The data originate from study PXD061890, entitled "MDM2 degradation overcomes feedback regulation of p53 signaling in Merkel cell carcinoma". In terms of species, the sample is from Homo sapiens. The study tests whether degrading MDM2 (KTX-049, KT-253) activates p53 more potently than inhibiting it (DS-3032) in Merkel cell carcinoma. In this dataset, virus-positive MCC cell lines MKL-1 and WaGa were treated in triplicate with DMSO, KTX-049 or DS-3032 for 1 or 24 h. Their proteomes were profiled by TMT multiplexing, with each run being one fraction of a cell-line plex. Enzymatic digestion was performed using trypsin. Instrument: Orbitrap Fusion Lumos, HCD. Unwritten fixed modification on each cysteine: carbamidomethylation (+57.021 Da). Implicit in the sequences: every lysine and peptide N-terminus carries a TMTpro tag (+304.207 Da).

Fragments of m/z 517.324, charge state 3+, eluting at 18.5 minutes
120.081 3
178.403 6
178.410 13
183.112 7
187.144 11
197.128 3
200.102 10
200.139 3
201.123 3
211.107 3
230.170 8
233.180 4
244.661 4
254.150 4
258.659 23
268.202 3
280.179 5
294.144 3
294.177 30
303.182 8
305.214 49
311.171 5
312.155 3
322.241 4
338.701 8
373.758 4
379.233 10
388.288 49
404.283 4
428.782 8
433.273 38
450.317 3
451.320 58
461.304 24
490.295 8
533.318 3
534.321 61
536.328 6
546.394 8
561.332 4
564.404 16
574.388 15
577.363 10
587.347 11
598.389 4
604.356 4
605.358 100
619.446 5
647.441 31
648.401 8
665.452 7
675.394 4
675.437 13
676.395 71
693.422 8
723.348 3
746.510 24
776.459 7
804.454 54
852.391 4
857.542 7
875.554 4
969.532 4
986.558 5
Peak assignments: 451.320 (y1+), 564.404 (y2+), 647.441 (y3+), 746.510 (y4+), 373.758 (y4++), 433.273 (b1+), 534.321 (b2+), 605.358 (b3+), 676.395 (b4+), 804.454 (b5+), 986.558 (b7+), 546.394 (y2-H2O+), 857.542 (y5-NH3+), 428.782 (y5-H2O++), 587.347 (b3-H2O+), 969.532 (b7-NH3+), 577.363 (a3+), 648.401 (a4+), 776.459 (a5+), 183.112 (internal-VT[-18.0106]), 197.128 (internal-T[-18.0106]L), 200.102 (internal-AQ), 311.171 (internal-QVT[-18.0106]), 305.214 (tag ion)
ID: QTAAQVT[-18.0106]LK - 0.85
Theoretical neutral mass: 1548.9485 Da | Backbone bonds with an ion: 8 of 8 | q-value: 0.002 | From protein: Core histone macro-H2A.2 (MACROH2A2, Q9P0M6) | Protein's organism: Homo sapiens | Order not fixed by the main ion series: none